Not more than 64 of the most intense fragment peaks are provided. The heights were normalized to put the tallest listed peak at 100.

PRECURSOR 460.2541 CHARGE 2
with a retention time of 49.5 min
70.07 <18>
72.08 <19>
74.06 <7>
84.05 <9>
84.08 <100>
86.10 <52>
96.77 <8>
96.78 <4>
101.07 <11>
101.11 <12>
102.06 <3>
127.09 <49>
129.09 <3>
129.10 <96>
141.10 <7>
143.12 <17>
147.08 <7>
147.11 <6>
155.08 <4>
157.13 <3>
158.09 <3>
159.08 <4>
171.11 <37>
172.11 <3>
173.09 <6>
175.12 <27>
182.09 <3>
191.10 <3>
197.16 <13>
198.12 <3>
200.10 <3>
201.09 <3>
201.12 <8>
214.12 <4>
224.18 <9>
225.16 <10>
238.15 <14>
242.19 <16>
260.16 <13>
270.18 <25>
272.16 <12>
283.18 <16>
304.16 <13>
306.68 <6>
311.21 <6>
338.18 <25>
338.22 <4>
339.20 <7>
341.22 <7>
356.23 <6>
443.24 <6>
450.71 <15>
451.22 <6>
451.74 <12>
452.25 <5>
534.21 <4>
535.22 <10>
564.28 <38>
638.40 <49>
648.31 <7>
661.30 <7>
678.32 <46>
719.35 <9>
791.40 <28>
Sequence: KLNPEYR
Estimated confidence: 99%
Alternatives: nothing close
Modifications: none | Bonds covered: 5 of 6 | Observed mass: 918.494 Da
Fragment matches: 175.12 [y1] | 338.18 [y2] | 564.28 [y4] | 678.32 [y5] | 791.40 [y6] | 242.19 [b2] | 356.23 [b3] | 158.09 [y1-NH3] | 661.30 [y5-NH3] | 224.18 [b2-H2O] | 225.16 [b2-NH3] | 338.22 [b3-H2O] | 101.11 [a1] | 451.74 [precursor-NH3++] | 70.07 [imm. P] | 84.05 [imm. E-H2O] | 84.08 [imm. K-NH3] | 86.10 [imm. L/I] | 102.06 [imm. E]

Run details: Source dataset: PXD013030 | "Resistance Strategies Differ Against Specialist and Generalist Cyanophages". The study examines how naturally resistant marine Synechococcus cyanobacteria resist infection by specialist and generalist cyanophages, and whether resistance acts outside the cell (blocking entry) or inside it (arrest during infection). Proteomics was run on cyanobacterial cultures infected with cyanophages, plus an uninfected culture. Recorded for this sample: organism: Synechococcus; treatment: cyanophage infection. The proteins underwent trypsin digestion. Instrument: Q Exactive; fragmentation: HCD.